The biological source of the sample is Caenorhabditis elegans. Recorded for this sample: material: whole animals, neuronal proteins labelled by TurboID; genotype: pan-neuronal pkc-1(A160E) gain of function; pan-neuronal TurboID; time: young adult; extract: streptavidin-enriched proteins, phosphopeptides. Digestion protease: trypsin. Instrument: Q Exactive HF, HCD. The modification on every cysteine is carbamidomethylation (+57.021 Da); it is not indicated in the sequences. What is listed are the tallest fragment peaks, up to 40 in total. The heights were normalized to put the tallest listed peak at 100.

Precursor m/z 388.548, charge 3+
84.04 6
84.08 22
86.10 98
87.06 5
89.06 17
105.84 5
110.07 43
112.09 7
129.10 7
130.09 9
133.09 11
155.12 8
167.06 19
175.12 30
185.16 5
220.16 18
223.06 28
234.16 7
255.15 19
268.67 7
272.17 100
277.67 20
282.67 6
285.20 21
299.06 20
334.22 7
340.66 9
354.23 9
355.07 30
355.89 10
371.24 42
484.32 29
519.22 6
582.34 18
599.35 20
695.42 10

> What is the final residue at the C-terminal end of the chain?
Arginine (R)

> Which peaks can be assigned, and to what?
175.12	y1
272.17	y2
371.24	y3
484.32	y4
599.35	y5
285.20	b2
340.66	b5++
255.15	y2-NH3
354.23	b3-H3PO4
234.16	b4-H3PO4++
582.34	b5-H3PO4
695.42	b6-H3PO4
355.89	precursor-H3PO4+++
84.08	Imm-K-NH3
86.10	Imm-L/I
112.09	Imm-R-NH3

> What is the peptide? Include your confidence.
RKS[+79.9663]LDLVPR
Estimated probability: 99%
Also possible: none in contention